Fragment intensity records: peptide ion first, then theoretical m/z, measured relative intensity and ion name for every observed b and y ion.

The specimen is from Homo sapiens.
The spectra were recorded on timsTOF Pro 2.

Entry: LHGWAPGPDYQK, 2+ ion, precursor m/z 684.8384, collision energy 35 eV
275.1714 68 y2
308.1717 100 b3
494.2510 63 b4
565.2881 35 b5
650.3144 28 y5
719.3624 23 b7
804.3887 31 y7
875.4258 46 y8
931.4421 43 b9
1061.5051 36 y9
1094.5054 54 b10
1118.5265 29 y10

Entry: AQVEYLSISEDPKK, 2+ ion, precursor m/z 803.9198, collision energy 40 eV
372.2605 63 y3
591.2773 100 b5
703.3621 73 y6
791.3934 86 b7
903.4782 68 y8
1407.7366 46 y12

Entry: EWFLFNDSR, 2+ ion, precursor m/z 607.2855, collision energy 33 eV
262.1510 100 y2
316.1292 43 b2
377.1779 45 y3
463.1976 32 b3
491.2209 29 y4
638.2892 89 y5
751.3734 52 y6
898.4418 93 y7
1084.5210 35 y8

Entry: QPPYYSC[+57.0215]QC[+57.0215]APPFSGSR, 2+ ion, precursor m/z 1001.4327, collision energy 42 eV
319.1725 21 y3
406.2045 24 y4
553.2729 18 y5
650.3256 26 y6
736.3301 18 b6
747.3784 100 y7
818.4155 36 y8
896.3607 22 b7
978.4462 25 y9
1106.5048 18 y10
1266.5354 21 y11
1353.5674 15 y12

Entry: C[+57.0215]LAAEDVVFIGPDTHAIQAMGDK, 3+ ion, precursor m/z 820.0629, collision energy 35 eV
274.1220 91 b2
319.1612 31 y3
345.1591 92 b3
416.1962 29 b4
450.2017 31 y4
485.7424 70 y9²⁺
521.2388 31 y5
545.2388 17 b5
593.7797 47 y11²⁺
642.3061 36 y12²⁺
649.2974 41 y6
660.2657 54 b6
670.8168 81 y13²⁺
727.3588 43 y14²⁺
759.3342 27 b7
762.3815 35 y7
800.8931 40 y15²⁺
813.3851 19 b15²⁺
833.4186 65 y8
850.4272 100 y16²⁺
858.4026 38 b8
899.9614 47 y17²⁺
957.4749 36 y18²⁺
1005.4710 32 b9
1021.9962 30 y19²⁺
1057.5148 20 y20²⁺
1071.5251 35 y10
1093.0333 37 y21²⁺
1099.0244 40 b21²⁺
1118.5551 29 b10
1175.5765 18 b11
1283.6049 31 y12
1340.6263 40 y13
1600.7788 21 y15

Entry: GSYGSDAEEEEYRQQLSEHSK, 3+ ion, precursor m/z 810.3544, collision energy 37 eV
308.1241 30 b3
365.1456 18 b4
371.2037 19 y3
452.1776 30 b5
556.7940 38 y9²⁺
567.2045 15 b6
587.2784 38 y5
638.3256 36 y10²⁺
702.8469 24 y11²⁺
767.2842 41 b8
767.3682 32 y12²⁺
831.8895 100 y13²⁺
896.4108 23 y14²⁺
931.9294 21 y15²⁺
989.4429 79 y16²⁺
1032.9589 39 y17²⁺
1061.4696 26 y18²⁺
1143.0012 28 y19²⁺

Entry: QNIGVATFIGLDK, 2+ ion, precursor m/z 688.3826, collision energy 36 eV
413.2143 50 b4
432.2453 95 y4
512.2827 62 b5
545.3293 51 y5
583.3198 81 b6
692.3978 26 y6
793.4454 35 y7
864.4825 100 y8
963.5510 29 y9
1020.5724 23 y10
1133.6565 9 y11

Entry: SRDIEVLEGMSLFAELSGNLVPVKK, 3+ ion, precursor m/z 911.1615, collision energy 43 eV
275.2078 44 y2
374.2762 23 y3
471.3289 100 y4
500.2589 26 b9²⁺
527.8346 13 y10²⁺
565.7792 35 b10²⁺
570.3973 44 y5
601.2940 29 b5
609.2952 33 b11²⁺
665.8372 33 b12²⁺
683.4814 24 y6
700.3624 44 b6
701.4086 48 y13²⁺
774.8900 31 b14²⁺
813.4465 41 b7
854.5458 24 y8
895.4977 31 y17²⁺
895.9533 23 b16²⁺
941.5778 24 y9
942.4891 29 b8
999.5106 25 b9
1025.0015 37 b19²⁺
1054.6619 15 y10
1081.5436 15 b20²⁺
1130.5510 14 b10
1130.6165 21 y21²⁺
1131.0778 43 b21²⁺
1183.7045 8 y11
1217.5830 18 b11
1254.7416 20 y12
1330.6671 29 b12

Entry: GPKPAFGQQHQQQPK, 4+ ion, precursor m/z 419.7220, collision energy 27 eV
244.1656 47 y2
380.2292 48 b4
447.2330 68 y7²⁺
451.2664 27 b5
500.2827 100 y4
598.3348 43 b6
613.3073 47 y10²⁺
628.3413 50 y5
765.3840 51 b14²⁺
765.4002 39 y6
893.4588 24 y7

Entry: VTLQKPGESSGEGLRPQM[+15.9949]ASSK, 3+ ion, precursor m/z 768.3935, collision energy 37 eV
442.2660 41 b4
542.7853 47 b11²⁺
570.3610 34 b5
725.8514 43 y14²⁺
764.3607 10 y7
770.4099 40 b15²⁺
790.3727 25 y15²⁺
853.4778 24 b8
867.4098 100 y17²⁺
931.4573 30 y18²⁺
1035.5178 13 b20²⁺
1052.0286 37 y20²⁺
1079.0338 38 b21²⁺
1363.6635 13 y13

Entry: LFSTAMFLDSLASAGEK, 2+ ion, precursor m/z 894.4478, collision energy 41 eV
491.2460 78 y5
520.2766 65 b5
562.2831 76 y6
675.3672 55 y7
762.3992 52 y8
798.3855 91 b7
877.4261 49 y9
911.4695 49 b8
990.5102 44 y10
1026.4965 100 b9
1137.5786 29 y11
1268.6191 50 y12

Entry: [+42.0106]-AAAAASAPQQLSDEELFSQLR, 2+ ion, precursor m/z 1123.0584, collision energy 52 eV
256.1292 78 b3
327.1663 60 b4
398.2034 100 b5
485.2354 50 b6
503.2936 12 y4
556.2726 49 b7
650.3621 38 y5
763.4461 28 y6
892.4887 60 y7
909.4424 48 b10
1022.5266 4 b11
1223.5902 43 y10
1224.5854 62 b13